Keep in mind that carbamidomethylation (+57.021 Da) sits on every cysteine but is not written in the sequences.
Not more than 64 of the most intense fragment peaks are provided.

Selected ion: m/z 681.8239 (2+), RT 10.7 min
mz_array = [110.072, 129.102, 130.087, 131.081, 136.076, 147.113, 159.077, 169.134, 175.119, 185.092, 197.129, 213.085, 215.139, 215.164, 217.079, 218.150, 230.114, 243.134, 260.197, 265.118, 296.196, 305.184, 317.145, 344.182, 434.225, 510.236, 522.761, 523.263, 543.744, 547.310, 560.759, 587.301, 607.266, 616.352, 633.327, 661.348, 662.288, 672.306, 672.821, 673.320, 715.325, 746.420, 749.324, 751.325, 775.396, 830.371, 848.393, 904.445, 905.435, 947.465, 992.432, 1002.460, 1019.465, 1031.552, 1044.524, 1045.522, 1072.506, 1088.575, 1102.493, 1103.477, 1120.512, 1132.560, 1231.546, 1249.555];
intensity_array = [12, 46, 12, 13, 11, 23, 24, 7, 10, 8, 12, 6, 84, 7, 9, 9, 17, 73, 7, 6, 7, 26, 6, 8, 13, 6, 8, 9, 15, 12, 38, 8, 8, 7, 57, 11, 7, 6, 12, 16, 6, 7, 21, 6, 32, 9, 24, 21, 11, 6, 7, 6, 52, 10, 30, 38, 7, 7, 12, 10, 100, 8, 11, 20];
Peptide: IETN[+0.9840]ENNLESAK
Match probability: 0.98
Alternative assignments: none close
Mods: deamidation on N4 | Chemical formula: C55H91N15O25 | Theoretical neutral mass: 1361.6311 Da | Precursor mass error: +1.6 ppm | Share of listed intensity explained: 60% | Bond coverage: 11 of 11 | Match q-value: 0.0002 | Protein: Cytoskeleton-associated protein 4 (CKAP4, Q07065) | Neutral mass: 1361.633 Da | Order not fixed by the main ion series: none
Fragment assignments: 147.113 = y1, 218.150 = y2, 305.184 = y3, 434.225 = y4, 547.310 = y5, 661.348 = y6, 775.396 = y7, 904.445 = y8, 1019.465 = y9, 510.236 = y9++, 1120.512 = y10, 560.759 = y10++, 1249.555 = y11, 243.134 = b2, 344.182 = b3, 129.102 = y1-H2O, 130.087 = y1-NH3, 1102.493 = y10-H2O, 1103.477 = y10-NH3, 1231.546 = y11-H2O, 215.139 = a2, 672.821 = p-H2O++, 131.081 = internal SA-CO, 159.077 = internal SA, 673.320 = p-H2O++ M+1

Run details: Source species: Homo sapiens. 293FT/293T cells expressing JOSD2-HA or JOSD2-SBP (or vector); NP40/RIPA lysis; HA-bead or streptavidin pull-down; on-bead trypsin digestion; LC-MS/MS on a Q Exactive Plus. Experimental condition: material: cell lysate affinity pull-down. The digest was prepared with trypsin. Instrument: Q Exactive Plus; fragmentation: HCD.